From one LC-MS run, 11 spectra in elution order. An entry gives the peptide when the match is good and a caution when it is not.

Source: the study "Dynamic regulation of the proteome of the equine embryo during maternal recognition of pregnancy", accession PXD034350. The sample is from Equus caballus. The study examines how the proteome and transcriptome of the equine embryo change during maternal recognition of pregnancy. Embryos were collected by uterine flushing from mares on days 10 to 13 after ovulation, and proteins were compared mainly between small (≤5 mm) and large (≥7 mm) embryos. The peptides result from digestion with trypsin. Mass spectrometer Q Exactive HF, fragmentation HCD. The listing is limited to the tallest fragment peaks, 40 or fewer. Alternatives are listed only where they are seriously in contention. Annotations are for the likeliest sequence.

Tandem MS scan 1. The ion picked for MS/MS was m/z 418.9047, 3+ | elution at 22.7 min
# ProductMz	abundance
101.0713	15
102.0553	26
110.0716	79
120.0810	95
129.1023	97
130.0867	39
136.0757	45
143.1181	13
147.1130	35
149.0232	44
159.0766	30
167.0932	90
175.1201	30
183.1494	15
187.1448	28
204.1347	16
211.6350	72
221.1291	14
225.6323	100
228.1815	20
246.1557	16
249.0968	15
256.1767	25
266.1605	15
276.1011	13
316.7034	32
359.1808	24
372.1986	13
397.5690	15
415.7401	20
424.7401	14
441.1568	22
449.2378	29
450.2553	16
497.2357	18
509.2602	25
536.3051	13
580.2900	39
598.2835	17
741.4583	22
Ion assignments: y1 = 147.1130, b2 = 256.1767, b3 = 450.2553, b3^2+ = 225.6323, b7^2+ = 424.7401, y1-H2O = 129.1023, y1-NH3 = 130.0867, b2-NH3^2+ = 120.0810, a2 = 228.1815, prec-CH4SO^3+ = 397.5690, Imm-H = 110.0716
Top hit: RVH[Carbamidomethyl]PISTM[Oxidation]IK
Confidence: 40%
Not ruled out: something else - 60%

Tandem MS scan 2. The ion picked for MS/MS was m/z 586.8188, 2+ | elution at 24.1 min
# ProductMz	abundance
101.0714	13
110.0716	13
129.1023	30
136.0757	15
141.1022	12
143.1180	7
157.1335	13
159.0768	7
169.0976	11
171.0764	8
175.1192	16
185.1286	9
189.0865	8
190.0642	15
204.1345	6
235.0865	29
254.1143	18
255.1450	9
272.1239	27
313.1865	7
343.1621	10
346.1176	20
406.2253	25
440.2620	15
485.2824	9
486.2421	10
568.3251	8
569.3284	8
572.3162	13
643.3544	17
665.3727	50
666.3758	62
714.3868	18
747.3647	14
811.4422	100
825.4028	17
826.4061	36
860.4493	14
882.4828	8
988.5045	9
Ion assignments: y5 = 747.3647, y6 = 860.4493, y7 = 988.5045, b2 = 185.1286, b3 = 313.1865, y1-H2O = 129.1023, y7-NH3^2+ = 486.2421, a2 = 157.1335, Imm-Q = 101.0714
Top hit: ALQLE[Carbamidomethyl]EERK
Confidence: 15%
Not ruled out: ALQLEE[Carbamidomethyl]ERK - 10%; ALQLEEE[Carbamidomethyl]RK - 10%; something else - 65%

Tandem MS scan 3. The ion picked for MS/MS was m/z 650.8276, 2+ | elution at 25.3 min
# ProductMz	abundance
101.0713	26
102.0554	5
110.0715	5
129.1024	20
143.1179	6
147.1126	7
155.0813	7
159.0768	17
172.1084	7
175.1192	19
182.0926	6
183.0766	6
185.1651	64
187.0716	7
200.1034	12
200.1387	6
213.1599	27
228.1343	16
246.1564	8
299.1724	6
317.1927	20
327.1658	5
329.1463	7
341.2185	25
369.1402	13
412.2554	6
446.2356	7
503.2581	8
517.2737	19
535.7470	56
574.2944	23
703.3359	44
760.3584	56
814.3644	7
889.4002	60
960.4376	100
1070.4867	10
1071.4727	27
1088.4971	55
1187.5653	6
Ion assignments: y1 = 175.1192, y2 = 246.1564, y3 = 317.1927, y4 = 503.2581, y5 = 574.2944, y6 = 703.3359, y7 = 760.3584, y8 = 889.4002, y9 = 960.4376, y10 = 1088.4971, y11 = 1187.5653, b2 = 213.1599, b3 = 341.2185, b4 = 412.2554, y10-H2O = 1070.4867, y10-NH3 = 1071.4727, y10-H2O^2+ = 535.7470, a2 = 185.1651, int EG-CO = 159.0768, int QA-CO = 172.1084, int EG = 187.0716, int QA = 200.1034, int VQ-CO = 200.1387, int VQ = 228.1343, int VQA = 299.1724, int QAE = 329.1463, Imm-Q = 101.0713, Imm-E = 102.0554
Top hit: IVQAEGEAE[Carbamidomethyl]AAR
Confidence: 35%
Not ruled out: IVQAEGE[Carbamidomethyl]AEAAR - 35%; IVQAE[Carbamidomethyl]GEAEAAR - 5%; something else - 25%

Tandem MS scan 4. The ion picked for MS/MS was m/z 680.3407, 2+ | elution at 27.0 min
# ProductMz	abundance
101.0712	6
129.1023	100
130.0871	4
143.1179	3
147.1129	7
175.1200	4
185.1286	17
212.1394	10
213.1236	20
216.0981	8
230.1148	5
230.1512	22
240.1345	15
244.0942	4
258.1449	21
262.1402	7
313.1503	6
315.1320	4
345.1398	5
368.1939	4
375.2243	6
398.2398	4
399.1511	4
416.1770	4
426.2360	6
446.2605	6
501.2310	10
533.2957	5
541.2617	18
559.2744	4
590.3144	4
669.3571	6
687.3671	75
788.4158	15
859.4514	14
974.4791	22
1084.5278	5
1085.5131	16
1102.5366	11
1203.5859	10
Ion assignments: y1 = 147.1129, y2 = 262.1402, y3 = 375.2243, y4 = 446.2605, y5 = 533.2957, y6 = 590.3144, y7 = 687.3671, y8 = 788.4158, y9 = 859.4514, y10 = 974.4791, y11 = 1102.5366, y12 = 1203.5859, b2 = 258.1449, b4 = 501.2310, y1-NH3 = 130.0871, y7-H2O = 669.3571, y11-H2O = 1084.5278, y11-NH3 = 1085.5131, b2-H2O = 240.1345, b3-H2O = 368.1939, a1 = 129.1023, a2 = 230.1512, int AL = 185.1286, int GSA = 216.0981, int TQ = 230.1148, int QD = 244.0942, int PGSA = 313.1503, int QDA = 315.1320, int TQD = 345.1398, int TQDA = 416.1770, int PGSAL = 426.2360, int PGSALD = 541.2617, Imm-Q = 101.0712
Top hit: [Carbamidomethyl]-VTQDATPGSALDK
Confidence: 80%
Not ruled out: something else - 20%

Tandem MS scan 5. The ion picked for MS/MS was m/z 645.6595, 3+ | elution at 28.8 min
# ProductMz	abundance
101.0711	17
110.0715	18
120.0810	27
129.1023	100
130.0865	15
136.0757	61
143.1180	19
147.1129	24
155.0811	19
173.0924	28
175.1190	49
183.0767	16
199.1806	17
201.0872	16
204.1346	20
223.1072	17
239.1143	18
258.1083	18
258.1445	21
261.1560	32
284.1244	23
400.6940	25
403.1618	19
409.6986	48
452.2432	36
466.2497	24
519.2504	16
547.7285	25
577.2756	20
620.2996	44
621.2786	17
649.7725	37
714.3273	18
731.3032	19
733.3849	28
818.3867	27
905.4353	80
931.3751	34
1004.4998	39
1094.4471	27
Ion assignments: y1 = 175.1190, y4 = 519.2504, y5 = 620.2996, y6 = 733.3849, y7 = 905.4353, y8 = 1004.4998, b2 = 239.1143, b8 = 818.3867, b8^2+ = 409.6986, b8-H2O^2+ = 400.6940, Imm-Q = 101.0711, Imm-H = 110.0715
Top hit: THGIHASNIVD[Carbamidomethyl]LTQTDR
Confidence: 90%
PTMs: carbamidomethylation on D11
Elemental formula: C80H131N27O29
Error: -2.0 ppm
Order taken from the database: T1-H2, G3-N8, Q14-D16

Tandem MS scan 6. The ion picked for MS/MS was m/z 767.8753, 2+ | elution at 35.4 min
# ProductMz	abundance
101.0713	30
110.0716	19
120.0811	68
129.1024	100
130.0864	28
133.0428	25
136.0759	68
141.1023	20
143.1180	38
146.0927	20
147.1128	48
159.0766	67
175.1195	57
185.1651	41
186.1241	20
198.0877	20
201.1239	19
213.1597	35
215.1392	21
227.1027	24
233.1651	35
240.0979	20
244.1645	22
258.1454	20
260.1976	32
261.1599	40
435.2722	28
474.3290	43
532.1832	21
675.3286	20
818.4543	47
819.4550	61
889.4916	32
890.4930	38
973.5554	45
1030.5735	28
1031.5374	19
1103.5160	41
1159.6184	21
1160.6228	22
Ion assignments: y1 = 147.1128, y2 = 260.1976, y4 = 474.3290, y9 = 973.5554, y10 = 1159.6184, b2 = 159.0766, y1-H2O = 129.1024, y1-NH3 = 130.0864, b3-H2O = 198.0877, Imm-C(cam) = 133.0428, y10 M+1 = 1160.6228
Top hit: ASGC[Carbamidomethyl]E[Carbamidomethyl]GEDVVTLLK
Confidence: 30%
Not ruled out: ASGC[Carbamidomethyl]EGED[Carbamidomethyl]VVTLLK - 25%; ASGC[Carbamidomethyl]EGE[Carbamidomethyl]DVVTLLK - 20%; something else - 25%

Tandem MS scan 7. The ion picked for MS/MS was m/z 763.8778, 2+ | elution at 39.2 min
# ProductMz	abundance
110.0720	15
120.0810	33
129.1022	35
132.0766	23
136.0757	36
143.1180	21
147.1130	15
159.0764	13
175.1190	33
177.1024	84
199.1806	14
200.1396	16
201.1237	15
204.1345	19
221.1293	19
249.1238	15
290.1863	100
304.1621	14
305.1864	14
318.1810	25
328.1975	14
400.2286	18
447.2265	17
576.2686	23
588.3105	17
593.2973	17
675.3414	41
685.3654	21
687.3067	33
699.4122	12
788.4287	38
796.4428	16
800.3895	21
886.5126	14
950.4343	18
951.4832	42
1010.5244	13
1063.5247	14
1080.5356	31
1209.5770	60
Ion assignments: y1 = 175.1190, y3 = 400.2286, y5 = 588.3105, y6 = 675.3414, y7 = 788.4287, y8 = 951.4832, y9 = 1080.5356, y10 = 1209.5770, b2 = 318.1810, b3 = 447.2265, b4 = 576.2686, a1 = 177.1024, a2 = 290.1863, int LS = 201.1237, Imm-F = 120.0810, Imm-Y = 136.0757
Top hit: [Carbamidomethyl]-FLEEYLSSTPQR
Confidence: 70%
Not ruled out: something else - 30%

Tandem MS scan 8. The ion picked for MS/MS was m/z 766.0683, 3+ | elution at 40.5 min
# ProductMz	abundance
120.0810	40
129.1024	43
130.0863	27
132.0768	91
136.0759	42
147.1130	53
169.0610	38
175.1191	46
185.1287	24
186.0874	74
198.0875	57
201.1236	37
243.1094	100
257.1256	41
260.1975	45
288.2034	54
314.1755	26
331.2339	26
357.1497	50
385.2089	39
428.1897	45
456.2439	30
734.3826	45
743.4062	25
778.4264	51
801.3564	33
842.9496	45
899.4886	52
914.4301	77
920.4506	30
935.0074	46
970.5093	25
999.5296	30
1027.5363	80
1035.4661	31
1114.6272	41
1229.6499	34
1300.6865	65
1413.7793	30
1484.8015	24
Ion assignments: y1 = 147.1130, y2 = 260.1975, y3 = 331.2339, y10 = 1114.6272, y11 = 1229.6499, y12 = 1300.6865, y13 = 1413.7793, y14 = 1484.8015, y15^2+ = 778.4264, y16^2+ = 842.9496, y17^2+ = 899.4886, y18^2+ = 935.0074, b2 = 243.1094, b3 = 357.1497, b4 = 428.1897, y1-H2O = 129.1024, y1-NH3 = 130.0863, int AL = 185.1287, int NA = 186.0874, int NAA = 257.1256, int AALE = 385.2089
Top hit: [Carbamidomethyl]-GQNAALEAAIADAEQRGELAIK
Confidence: 65%
Not ruled out: something else - 35%

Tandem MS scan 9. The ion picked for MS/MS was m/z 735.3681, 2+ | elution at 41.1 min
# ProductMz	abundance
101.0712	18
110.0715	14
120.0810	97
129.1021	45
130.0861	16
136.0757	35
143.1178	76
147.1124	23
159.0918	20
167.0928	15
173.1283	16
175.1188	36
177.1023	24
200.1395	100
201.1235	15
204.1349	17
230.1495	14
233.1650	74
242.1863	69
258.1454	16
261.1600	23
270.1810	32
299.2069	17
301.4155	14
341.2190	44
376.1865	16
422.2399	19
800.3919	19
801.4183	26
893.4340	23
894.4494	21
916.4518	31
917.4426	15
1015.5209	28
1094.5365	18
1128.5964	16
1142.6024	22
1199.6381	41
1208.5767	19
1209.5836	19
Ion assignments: y1 = 147.1124, y3 = 422.2399, y7 = 893.4340, y10 = 1208.5767, b2 = 261.1600, b3 = 376.1865, y1-H2O = 129.1021, y1-NH3 = 130.0861, y2-NH3 = 258.1454, a2 = 233.1650, Imm-Q = 101.0712, Imm-F = 120.0810, y10 M+1 = 1209.5836
Top hit: LFDSINEDLFQK as its M+1 isotope
Confidence: 80%
Not ruled out: something else - 20%

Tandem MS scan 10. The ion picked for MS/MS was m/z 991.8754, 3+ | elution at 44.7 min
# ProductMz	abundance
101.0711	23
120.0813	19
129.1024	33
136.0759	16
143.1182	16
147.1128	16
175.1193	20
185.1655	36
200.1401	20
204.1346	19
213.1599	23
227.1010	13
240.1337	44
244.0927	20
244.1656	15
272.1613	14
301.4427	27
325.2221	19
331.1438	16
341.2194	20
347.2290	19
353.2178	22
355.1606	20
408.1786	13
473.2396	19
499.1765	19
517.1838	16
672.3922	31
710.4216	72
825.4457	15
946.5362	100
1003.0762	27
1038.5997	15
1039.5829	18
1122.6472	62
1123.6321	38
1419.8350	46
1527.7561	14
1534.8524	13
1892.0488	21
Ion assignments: y1 = 147.1128, y3 = 347.2290, y6 = 672.3922, y13 = 1419.8350, y13^2+ = 710.4216, y14 = 1534.8524, y17 = 1892.0488, y17^2+ = 946.5362, y18^2+ = 1003.0762, y19^2+ = 1038.5997, y21^2+ = 1122.6472, b2 = 213.1599, b3 = 341.2194, y1-H2O = 129.1024, a2 = 185.1655, int PE = 227.1010, int PAA = 240.1337, int QD = 244.0927, int PAAL = 353.2178, int DPAA = 355.1606, int PFLD = 473.2396, Imm-Q = 101.0711, Imm-F = 120.0813
Top hit: LVQDGTDPAALPFLDPNARPLVPEVSIK as its M+1 isotope
Confidence: 90%
PTMs: none
Elemental formula: C135H218N34O41
Order taken from the database: L1-V2, D4-D7, P8-A9, P12-L14, P16-V22, P23-V25, S26-I27

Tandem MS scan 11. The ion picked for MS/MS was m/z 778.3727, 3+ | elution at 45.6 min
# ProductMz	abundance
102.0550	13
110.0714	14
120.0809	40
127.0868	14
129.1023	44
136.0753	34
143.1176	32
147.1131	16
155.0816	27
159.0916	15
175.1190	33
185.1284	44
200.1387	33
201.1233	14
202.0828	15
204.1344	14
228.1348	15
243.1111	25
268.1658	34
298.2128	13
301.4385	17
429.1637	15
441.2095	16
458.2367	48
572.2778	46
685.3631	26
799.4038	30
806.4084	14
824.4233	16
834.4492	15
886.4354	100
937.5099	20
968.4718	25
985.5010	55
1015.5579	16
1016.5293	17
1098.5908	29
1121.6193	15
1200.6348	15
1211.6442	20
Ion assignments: y1 = 175.1190, y7 = 968.4718, b2 = 155.0816, b3 = 268.1658, a2 = 127.0868, int TGWL = 458.2367, Imm-E = 102.0550, Imm-H = 110.0714, Imm-F = 120.0809, Imm-Y = 136.0753, Imm-W = 159.0916
Top hit: GPLINSEFYTGWLDH[Carbamidomethyl]WGQR
Confidence: 20%
Not ruled out: GPLINSEFYTGWLD[Carbamidomethyl]HWGQR - 10%; something else - 70%